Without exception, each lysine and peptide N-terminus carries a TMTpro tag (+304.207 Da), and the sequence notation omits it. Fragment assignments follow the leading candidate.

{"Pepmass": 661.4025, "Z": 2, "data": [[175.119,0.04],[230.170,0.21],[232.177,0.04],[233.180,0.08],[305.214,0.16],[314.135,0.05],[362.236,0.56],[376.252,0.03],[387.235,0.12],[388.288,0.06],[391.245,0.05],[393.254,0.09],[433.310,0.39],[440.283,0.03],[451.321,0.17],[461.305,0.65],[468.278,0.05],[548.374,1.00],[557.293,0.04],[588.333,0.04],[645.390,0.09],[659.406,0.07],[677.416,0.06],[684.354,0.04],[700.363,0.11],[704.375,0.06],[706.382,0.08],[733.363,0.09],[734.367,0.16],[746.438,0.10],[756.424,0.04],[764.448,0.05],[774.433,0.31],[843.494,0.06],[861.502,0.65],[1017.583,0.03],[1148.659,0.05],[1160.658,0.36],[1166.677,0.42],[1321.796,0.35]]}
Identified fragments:
305.214: whole tag
314.135: int PSE
362.236: b1
433.310: a2
451.321: y1
461.305: b2
548.374: y2
645.390: b4
659.406: y3-18
677.416: y3
746.438: y4-18
756.424: b5-18
764.448: y4
774.433: b5
843.494: y5-18
861.502: y5
1321.796: precursor
Peptide candidates:
#1 GVPSEPK [firm, 99%]
Modified residues: only the fixed ones
Formula: C47[13C]14H102N10[15N]4O17
Theoretical neutral mass: 1320.7898 Da
Error: +0.5 ppm
Explained intensity: 68%
Cleavages seen: 6 of 6
Source protein: Titin (TTN, Q8WZ42)
Precursor neutral mass: 1320.790 Da
Stretches of unproven order: none

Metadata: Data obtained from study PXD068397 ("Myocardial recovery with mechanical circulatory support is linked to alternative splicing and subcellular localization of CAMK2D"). The sample was sourced from Homo sapiens. For digestion, trypsin was used. Instrument of acquisition: Q Exactive HF-X. Fragment m/z values are singly charged equivalents where a charge could be assigned, and as recorded otherwise.